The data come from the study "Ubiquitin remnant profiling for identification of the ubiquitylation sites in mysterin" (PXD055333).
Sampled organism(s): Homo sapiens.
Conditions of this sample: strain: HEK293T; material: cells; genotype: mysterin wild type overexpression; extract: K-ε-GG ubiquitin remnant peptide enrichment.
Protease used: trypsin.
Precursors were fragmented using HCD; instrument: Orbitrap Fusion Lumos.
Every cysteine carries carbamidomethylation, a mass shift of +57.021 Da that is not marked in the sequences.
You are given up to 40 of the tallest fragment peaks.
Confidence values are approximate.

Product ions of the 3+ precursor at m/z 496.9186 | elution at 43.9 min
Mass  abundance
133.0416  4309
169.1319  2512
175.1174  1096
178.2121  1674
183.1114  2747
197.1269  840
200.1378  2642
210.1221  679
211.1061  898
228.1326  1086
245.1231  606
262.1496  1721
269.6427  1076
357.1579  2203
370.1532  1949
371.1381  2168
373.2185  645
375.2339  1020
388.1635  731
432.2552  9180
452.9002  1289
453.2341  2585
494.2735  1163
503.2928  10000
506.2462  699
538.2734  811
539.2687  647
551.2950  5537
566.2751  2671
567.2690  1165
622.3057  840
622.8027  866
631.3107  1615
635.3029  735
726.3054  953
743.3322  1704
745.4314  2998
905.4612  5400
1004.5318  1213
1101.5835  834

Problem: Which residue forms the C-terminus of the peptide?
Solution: R = arginine.

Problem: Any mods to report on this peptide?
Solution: Yes. On the peptide: a diglycine remnant of ubiquitin on K7.

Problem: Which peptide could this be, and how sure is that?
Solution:
#1 QVCPVCK(gg)AGISR [near certain, 99%]

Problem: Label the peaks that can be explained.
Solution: y5 503.2928 | y4 432.2552 | y9++ 551.2950 | y7 905.4612 | immonium C(cam) 133.0416 | y6 745.4314 | b5-H2O 566.2751 | a2 200.1378 | y7++ 453.2341 | int. PV-CO 169.1319 | int. VCP 357.1579 | b3-NH3 371.1381 | b3-H2O 370.1532 | y2 262.1496 | y10++ 631.3107 | y8 1004.5318 | y1 175.1174 | b2 228.1326 | y3 375.2339 | b6-H2O 726.3054 | b2-NH3 211.1061 | y10-NH3++ 622.8027 | int. PV 197.1269 | y10-H2O++ 622.3057 | y9 1101.5835 | b3 388.1635 | b2-H2O 210.1221 | y6++ 373.2185 | y2-NH3 245.1231

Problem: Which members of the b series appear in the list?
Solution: b2 and b3.